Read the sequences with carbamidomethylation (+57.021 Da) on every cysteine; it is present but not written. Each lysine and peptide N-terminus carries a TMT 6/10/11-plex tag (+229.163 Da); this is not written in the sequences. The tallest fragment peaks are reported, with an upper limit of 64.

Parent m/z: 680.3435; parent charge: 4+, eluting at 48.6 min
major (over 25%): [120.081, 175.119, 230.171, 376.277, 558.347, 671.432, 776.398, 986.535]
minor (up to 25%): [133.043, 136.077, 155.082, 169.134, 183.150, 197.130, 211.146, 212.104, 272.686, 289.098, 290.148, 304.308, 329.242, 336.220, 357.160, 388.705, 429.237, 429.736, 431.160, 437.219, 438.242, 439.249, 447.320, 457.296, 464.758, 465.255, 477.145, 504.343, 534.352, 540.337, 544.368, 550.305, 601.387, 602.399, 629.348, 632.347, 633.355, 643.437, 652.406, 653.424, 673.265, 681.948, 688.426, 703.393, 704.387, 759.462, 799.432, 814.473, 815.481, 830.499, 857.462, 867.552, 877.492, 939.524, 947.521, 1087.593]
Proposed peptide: VQTLPVCSGGDCQTPLPELFDR (99%)
Modified residues: only the fixed ones
Monoisotopic mass: 2717.3356 Da
Mass error: +3.4 ppm
Intensity explained: 61%
Source protein: Prolactin (Prl, P01237)
Location: 27-48
Residues the ladder does not order: P5-V6, C7-Q13, P15-L16, P17-E18
Annotation:
671.432 → b4
986.535 → y8
776.398 → y6
558.347 → b3
120.081 → imm(F)
175.119 → y1
230.171 → cleaved tag
133.043 → imm(C(cam))
867.552 → b6
457.296 → b2
183.150 → internal LP-CO
169.134 → internal PV-CO
540.337 → b3-H2O
550.305 → y4
329.242 → b1
388.705 → y6++
653.424 → b4-H2O
1087.593 → y9
197.130 → internal PV
211.146 → internal LP
643.437 → a4
289.098 → internal CQ
437.219 → y3
290.148 → y2
357.160 → internal PVC

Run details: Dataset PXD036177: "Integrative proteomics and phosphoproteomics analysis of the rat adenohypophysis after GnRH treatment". Sample: Rattus norvegicus. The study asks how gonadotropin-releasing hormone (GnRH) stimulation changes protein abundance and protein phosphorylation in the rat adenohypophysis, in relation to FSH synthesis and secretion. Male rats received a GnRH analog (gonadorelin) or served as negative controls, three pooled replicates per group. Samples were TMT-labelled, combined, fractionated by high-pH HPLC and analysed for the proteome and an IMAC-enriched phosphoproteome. Sample conditions: material: adenohypophysis; multiplexed conditions: negative control and GnRH (gonadorelin) treated. The peptides come from proteins digested with trypsin. Spectra were recorded on Q Exactive HF using HCD fragmentation.